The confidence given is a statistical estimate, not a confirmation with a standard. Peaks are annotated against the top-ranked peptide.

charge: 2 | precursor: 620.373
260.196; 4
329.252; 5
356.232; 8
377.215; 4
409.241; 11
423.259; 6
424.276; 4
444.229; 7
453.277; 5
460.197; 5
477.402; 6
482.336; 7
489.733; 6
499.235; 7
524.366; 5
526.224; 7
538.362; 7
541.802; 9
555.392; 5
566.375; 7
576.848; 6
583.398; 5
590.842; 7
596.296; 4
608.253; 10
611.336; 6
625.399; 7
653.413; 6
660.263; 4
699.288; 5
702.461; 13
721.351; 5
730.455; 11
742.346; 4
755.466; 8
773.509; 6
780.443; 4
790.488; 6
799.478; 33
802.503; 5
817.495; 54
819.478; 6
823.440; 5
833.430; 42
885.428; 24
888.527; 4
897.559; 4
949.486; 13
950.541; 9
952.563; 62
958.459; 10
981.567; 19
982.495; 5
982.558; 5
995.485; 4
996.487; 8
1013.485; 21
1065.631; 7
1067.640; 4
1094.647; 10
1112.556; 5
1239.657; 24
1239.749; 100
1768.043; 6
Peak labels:
260.196 y2 +IK
423.259 y3 +Y
583.398 b5
730.455 b6 +F
817.495 b7 +S
377.215 y6-NH3^2
453.277 b4-NH3
566.375 b5-NH3
799.478 b7-H2O
702.461 a6
1239.749 precursor
Peptide call: SIRIIFSYIK
Confidence in the match: 0.90
Modifications: none | Molecular formula: C60H98N14O14 | Explained intensity: 33% | Backbone bonds with an ion: 4 of 9 | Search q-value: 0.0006 | Taxon: Mus musculus

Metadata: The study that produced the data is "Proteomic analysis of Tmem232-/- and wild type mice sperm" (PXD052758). The analysed material came from Mus musculus. Experimental condition: material: sperm from caudal epididymis; time: 8 weeks old; multiplexed genotypes: Tmem232 knockout and wild type. The peptides result from digestion with trypsin. Measurements were performed with timsTOF Pro as the instrument. Multiply charged fragments may be listed at their singly charged m/z, since the data were charge-deconvoluted.